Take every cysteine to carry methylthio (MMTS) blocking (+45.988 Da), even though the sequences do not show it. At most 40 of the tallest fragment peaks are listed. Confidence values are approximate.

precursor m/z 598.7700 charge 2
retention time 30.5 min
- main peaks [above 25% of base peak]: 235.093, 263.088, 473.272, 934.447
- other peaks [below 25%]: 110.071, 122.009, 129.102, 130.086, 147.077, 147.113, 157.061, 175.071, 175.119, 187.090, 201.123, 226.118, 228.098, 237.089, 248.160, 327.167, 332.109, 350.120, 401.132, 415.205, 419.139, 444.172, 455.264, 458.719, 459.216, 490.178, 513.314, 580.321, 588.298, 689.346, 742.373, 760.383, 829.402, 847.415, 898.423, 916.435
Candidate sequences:
#1 CLSSATDPQTK (high)
Modified residues: only the fixed ones
Theoretical neutral mass: 1195.5213 Da
Precursor error: +3.5 ppm
Share of listed intensity explained: 91%
Bond coverage: 8 of 10
Organism: Rattus norvegicus
Neutral mass: 1195.525 Da
Identified fragments:
- 122.009: a1
- 129.102: y1-18
- 130.086: y1-17
- 147.077: internal-SS-28
- 147.113: y1
- 157.061: internal-SS-18
- 175.071: internal-SS
- 201.123: internal-LS
- 226.118: internal-PQ
- 235.093: a2
- 248.160: y2
- 263.088: b2
- 327.167: internal-PQT
- 332.109: b3-18
- 350.120: b3
- 415.205: y8-18^2
- 419.139: b4-18
- 455.264: y4-18
- 458.719: y9-18^2
- 459.216: y9-17^2
- 473.272: y4
- 490.178: b5-18
- 588.298: y5
- 689.346: y6
- 742.373: y7-18
- 760.383: y7
- 829.402: y8-18
- 847.415: y8
- 916.435: y9-18
- 934.447: y9

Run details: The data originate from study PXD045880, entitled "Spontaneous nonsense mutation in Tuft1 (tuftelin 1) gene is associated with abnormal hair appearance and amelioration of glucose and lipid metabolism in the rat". Sample source (organism): Rattus norvegicus. Recorded for this sample: strain: BXH6 recombinant inbred; material: liver; genotype: wild type. Digestion of the proteins employed trypsin. The instrument was Orbitrap Exploris 480, and the fragmentation method was HCD.